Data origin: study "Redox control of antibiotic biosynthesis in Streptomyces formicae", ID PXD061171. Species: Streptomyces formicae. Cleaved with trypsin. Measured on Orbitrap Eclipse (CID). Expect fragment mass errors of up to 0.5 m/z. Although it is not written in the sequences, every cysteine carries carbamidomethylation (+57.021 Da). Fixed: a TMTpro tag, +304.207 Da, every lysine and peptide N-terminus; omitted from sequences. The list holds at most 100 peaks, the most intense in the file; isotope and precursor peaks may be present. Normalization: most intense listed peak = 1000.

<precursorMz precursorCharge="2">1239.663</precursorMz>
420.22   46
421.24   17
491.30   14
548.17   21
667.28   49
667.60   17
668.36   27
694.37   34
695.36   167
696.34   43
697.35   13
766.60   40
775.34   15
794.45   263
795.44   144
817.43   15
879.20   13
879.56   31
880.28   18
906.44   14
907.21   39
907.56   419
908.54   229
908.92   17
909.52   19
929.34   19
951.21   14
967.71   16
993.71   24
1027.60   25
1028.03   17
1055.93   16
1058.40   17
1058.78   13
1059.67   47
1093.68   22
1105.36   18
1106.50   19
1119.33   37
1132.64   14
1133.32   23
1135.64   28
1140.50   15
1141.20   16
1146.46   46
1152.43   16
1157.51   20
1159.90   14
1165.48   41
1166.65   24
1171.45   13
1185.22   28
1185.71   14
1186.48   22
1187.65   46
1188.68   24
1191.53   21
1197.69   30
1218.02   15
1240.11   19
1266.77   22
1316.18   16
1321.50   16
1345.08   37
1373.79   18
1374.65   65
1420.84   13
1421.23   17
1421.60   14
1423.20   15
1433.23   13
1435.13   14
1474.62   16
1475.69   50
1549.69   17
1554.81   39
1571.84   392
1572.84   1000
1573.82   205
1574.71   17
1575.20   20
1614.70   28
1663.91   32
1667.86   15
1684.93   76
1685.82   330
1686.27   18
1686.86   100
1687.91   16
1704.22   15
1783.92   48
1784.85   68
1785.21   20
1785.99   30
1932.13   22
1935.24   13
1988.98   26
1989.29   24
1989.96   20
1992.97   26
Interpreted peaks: 1187.65 y11, 1571.84 y14 +PTW, 1684.93 y15 +L, 1783.92 y16 +V, 420.22 b1 +D, 548.17 b3 +AG, 695.36 b4 +F, 794.45 b5 +V, 907.56 b6 +L, 1554.81 y14-17, 766.60 a5, 879.56 a6, 421.24 b1+i, 696.34 b4+i, 795.44 b5+i, 908.54 b6+i, 1188.68 y11+i
Peptide call: DAGFVLPTWEELTEVVAAAR
Posterior probability: 0.99
Modified residues: only the fixed ones | Calculated monoisotopic mass: 2477.3127 Da | Intensity explained: 37% | Bond coverage: 6 of 19 | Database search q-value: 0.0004 | Species: Streptomyces formicae | Neutral mass: 2477.311 Da | Residues the ladder does not order: A2-G3, P7-W9, E10-R20